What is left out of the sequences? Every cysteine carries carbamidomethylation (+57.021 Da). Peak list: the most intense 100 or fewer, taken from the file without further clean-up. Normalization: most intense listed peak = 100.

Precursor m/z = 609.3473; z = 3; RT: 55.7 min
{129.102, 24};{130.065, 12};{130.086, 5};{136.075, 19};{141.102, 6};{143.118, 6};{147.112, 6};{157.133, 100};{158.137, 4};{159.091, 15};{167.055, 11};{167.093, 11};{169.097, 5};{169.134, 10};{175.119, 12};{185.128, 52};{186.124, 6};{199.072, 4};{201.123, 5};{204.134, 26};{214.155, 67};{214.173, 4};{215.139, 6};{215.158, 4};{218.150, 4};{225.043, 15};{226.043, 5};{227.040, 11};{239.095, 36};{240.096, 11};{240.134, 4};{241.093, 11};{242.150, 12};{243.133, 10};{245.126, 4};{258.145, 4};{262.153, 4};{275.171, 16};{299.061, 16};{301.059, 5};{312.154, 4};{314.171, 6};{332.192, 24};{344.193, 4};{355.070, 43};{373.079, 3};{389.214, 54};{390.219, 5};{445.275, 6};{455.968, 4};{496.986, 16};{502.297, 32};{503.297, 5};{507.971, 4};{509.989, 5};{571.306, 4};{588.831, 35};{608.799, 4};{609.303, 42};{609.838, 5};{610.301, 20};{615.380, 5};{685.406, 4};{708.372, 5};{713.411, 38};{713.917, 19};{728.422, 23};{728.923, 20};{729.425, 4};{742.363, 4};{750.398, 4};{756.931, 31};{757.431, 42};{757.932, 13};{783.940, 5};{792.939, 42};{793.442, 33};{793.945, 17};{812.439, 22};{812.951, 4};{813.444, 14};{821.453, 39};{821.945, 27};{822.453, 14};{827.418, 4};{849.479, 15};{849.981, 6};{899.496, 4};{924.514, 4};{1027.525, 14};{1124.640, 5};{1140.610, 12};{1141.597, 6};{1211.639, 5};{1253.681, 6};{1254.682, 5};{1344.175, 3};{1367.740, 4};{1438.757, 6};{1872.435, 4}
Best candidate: no reliable match
Observed mass: 1825.020 Da

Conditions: Material from Homo sapiens was analysed. Sample details: material: lens fiber cells; extract: urea-insoluble fraction; lens region: outer nucleus. Protein cleavage by trypsin. Peptides were fragmented with HCD and the spectra were recorded on Q Exactive.